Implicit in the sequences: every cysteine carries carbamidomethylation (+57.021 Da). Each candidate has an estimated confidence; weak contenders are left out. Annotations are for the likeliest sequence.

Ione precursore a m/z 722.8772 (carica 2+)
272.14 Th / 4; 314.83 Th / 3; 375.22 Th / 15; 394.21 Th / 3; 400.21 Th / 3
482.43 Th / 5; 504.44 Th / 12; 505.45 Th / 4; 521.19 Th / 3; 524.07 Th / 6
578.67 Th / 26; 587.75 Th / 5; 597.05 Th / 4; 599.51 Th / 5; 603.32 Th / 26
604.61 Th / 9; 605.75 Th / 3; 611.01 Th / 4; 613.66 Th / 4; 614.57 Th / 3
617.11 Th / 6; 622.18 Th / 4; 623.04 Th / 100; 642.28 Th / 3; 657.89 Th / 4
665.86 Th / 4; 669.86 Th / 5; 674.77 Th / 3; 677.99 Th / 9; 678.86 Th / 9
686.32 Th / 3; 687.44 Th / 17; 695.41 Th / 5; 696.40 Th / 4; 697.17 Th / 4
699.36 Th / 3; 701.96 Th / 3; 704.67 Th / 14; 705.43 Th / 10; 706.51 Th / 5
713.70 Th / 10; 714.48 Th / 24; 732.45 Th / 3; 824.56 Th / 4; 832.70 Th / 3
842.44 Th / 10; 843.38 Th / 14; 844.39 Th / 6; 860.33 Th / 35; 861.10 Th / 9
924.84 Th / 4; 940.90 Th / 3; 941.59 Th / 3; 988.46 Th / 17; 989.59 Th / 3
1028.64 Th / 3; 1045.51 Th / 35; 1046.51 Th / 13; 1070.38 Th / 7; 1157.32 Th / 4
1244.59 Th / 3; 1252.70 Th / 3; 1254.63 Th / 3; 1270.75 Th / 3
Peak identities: 272.14 -> b(3), 375.22 -> y(3), 400.21 -> b(4), 504.44 -> y(4), 505.45 -> y(4) isotope, 603.32 -> y(5), 623.04 -> y(11)^2, 687.44 -> y(12)^2, 695.41 -> b(7)-H2O, 713.70 -> precursor-H2O^2, 732.45 -> y(6), 842.44 -> b(8), 843.38 -> y(7)-NH3, 844.39 -> y(7)-NH3 isotope, 860.33 -> y(7), 941.59 -> b(9), 988.46 -> y(8), 989.59 -> y(8) isotope, 1045.51 -> y(9), 1046.51 -> y(9) isotope, 1070.38 -> b(10), 1244.59 -> y(11), 1252.70 -> b(12)-H2O, 1270.75 -> b(12)
Top candidate: AEAQGKQEVESLR - high
Mods: none; Formula: C59H101N19O23; Precursor mass error: +5.6 ppm; Intensity explained: 60%; Protein match: CAP-Gly domain-containing linker protein 2 (CLIP2, Q9UDT6); Protein's organism: Homo sapiens; Neutral mass: 1443.740 Da; Stretches of unproven order: S11-L12

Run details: The analysed material came from Homo sapiens. Digestion of the proteins employed trypsin. The mass spectrometer used for acquisition was LTQ Orbitrap Velos. Expect fragment mass errors of up to 0.5 m/z.